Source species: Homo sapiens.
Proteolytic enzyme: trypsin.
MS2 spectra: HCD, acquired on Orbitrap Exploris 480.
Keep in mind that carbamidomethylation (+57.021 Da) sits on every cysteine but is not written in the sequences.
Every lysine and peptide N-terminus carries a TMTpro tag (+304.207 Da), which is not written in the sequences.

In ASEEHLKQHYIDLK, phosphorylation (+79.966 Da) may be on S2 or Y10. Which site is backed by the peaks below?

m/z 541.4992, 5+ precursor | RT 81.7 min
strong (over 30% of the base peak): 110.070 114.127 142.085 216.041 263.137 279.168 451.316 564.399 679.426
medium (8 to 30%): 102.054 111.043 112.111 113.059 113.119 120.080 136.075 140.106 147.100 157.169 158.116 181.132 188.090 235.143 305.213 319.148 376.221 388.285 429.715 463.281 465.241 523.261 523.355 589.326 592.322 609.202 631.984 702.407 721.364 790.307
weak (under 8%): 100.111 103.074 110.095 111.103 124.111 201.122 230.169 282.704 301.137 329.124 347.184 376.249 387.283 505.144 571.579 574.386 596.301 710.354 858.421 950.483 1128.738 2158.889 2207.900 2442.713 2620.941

ASEEHLKQHY[Phospho]IDLK, modified at Y10. A modification at Y10 accounts for b5 2+ at 429.715, b3 at 592.322 and b4 at 721.364, whereas one at S2 does not.

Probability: 99%
Peak assignments:
* 102.054 = immonium E
* 110.070 = immonium H
* 136.075 = immonium Y
* 216.041 = immonium Y(ph)
* 282.704 = y2 2+
* 305.213 = intact tag
* 376.249 = b1
* 429.715 = b5 2+
* 451.316 = y1
* 463.281 = b2
* 564.399 = y2
* 592.322 = b3
* 609.202 = internal-HY[Phospho]ID
* 679.426 = y3
* 702.407 = b7 2+
* 721.364 = b4
* 858.421 = b5